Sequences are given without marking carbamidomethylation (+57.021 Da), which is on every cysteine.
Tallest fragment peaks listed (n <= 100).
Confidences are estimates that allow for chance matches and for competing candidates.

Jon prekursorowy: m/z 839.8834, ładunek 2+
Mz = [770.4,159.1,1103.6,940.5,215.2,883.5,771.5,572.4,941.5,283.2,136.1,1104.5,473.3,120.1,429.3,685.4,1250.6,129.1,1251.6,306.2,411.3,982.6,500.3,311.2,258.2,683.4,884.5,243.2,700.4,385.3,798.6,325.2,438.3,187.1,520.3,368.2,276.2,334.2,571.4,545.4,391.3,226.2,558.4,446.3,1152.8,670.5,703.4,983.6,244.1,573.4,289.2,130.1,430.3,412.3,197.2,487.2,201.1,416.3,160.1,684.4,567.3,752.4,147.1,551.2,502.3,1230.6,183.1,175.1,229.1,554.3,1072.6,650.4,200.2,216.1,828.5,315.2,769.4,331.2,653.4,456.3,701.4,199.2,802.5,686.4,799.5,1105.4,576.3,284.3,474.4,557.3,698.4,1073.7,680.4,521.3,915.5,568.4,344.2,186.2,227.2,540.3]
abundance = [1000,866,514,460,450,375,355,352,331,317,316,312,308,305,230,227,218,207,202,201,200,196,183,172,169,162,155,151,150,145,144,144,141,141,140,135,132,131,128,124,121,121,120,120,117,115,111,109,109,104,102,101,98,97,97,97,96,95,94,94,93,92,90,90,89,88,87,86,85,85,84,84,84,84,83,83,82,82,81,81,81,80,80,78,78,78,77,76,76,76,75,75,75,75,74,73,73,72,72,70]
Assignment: EIWFYGLSYEDEK
Match probability: 99%
Close rivals: none
PTMs: none | Calculated mass: 1677.7563 Da | Precursor mass error: -2.4 ppm | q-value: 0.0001 | Taxon: Exaiptasia diaphana | Measured neutral mass: 1677.752 Da | Stretches of unproven order: E1-I2
Peak identities:
147.1	y1
276.2	y2
391.3	y3
520.3	y4
683.4	y5
770.4	y6
883.5	y7
940.5	y8
1103.6	y9
1250.6	y10
243.2	b2
429.3	b3
576.3	b4
258.2	y2-H2O
502.3	y4-H2O
411.3	b3-H2O
558.4	b4-H2O
215.2	a2
120.1	immonium F
136.1	immonium Y
159.1	immonium W
684.4	y5 M+1
771.5	y6 M+1
884.5	y7 M+1
941.5	y8 M+1
1104.5	y9 M+1
1251.6	y10 M+1

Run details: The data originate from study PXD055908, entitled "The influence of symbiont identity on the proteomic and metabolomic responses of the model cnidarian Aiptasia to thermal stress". The biological material was derived from Exaiptasia diaphana. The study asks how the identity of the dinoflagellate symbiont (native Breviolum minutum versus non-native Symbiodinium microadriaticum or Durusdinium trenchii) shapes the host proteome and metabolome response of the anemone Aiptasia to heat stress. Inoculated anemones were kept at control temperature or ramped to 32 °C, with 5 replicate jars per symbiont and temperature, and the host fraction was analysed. The sample: material: host tissue fraction (symbionts removed). Enzyme: trypsin. The instrument was Orbitrap Fusion Lumos, and the fragmentation method was HCD. The fragment scans are low resolution (about ±0.5 m/z).